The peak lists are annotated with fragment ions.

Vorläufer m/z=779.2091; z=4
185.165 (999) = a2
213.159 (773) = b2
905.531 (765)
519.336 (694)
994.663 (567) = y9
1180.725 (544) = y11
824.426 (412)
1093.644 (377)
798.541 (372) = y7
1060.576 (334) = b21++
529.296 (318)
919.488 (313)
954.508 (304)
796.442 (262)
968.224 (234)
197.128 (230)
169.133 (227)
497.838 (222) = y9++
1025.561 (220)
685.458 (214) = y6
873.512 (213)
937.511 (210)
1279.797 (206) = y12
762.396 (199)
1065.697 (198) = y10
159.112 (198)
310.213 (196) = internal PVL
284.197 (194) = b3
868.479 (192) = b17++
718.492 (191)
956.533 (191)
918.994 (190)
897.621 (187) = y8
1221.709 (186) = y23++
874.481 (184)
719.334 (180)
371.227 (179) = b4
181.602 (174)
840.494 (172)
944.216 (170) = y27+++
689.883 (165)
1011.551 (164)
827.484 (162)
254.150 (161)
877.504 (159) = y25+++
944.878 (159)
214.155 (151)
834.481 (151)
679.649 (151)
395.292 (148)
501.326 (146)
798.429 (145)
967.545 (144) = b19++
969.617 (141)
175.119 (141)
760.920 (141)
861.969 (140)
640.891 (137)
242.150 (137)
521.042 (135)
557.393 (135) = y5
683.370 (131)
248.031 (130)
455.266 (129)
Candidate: VLASLSTGVIARIMHGEVVDAPVLQILAIK 0.90
Mods: none; Chemical formula: C141H245N37O39S; Calculated monoisotopic mass: 3112.8046 Da; From protein: Replication protein A 70 kDa DNA-binding subunit (RPA1, Q24492); Protein positions: 2-31; Organism: Drosophila melanogaster; Neutral mass: 3112.807 Da; Order not fixed by the main ion series: V1-L2, S6-T7, G8-E17, I26-K30

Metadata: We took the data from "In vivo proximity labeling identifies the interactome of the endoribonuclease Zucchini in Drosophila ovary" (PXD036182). Sample organism: Drosophila melanogaster. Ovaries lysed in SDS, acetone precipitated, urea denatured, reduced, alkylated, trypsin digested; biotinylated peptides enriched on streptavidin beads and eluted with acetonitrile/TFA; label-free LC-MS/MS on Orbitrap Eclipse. Experimental condition: material: ovary; genotype: transgenic Zucchini-TurboID; treatment: bait: Zucchini-TurboID; extract: streptavidin-enriched biotinylated peptides. Digested with trypsin. Run on Orbitrap Eclipse, fragmented with HCD.